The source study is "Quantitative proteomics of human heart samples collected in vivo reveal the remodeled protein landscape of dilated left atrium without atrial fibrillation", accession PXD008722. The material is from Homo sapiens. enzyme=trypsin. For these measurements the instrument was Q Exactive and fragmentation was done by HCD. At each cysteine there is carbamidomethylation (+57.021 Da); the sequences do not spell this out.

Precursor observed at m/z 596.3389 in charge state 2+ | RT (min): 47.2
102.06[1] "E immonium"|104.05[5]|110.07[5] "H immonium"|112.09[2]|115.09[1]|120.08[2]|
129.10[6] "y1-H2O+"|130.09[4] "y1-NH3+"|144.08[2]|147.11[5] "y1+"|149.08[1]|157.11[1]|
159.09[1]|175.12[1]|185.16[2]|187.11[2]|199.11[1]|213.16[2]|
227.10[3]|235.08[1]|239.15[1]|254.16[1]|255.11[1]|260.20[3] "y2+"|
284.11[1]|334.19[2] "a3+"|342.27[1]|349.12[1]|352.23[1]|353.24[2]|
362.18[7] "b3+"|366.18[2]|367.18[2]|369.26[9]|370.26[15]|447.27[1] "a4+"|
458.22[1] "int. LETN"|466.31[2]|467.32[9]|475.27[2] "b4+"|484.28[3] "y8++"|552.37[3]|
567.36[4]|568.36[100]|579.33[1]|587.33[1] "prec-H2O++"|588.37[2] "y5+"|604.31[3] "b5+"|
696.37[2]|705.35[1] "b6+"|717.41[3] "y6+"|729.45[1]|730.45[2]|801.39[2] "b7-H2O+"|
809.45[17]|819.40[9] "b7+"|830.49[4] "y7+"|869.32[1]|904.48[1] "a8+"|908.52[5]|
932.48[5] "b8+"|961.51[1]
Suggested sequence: (-17.03)-QLHLETNILK (99%)
Elemental formula: C54H90N14O16 | Intensity explained: 25% | Bonds covered: 8 of 9 | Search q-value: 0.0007 | Protein match: A-kinase anchor protein SPHKAP (SPHKAP, Q2M3C7) | Taxon: Homo sapiens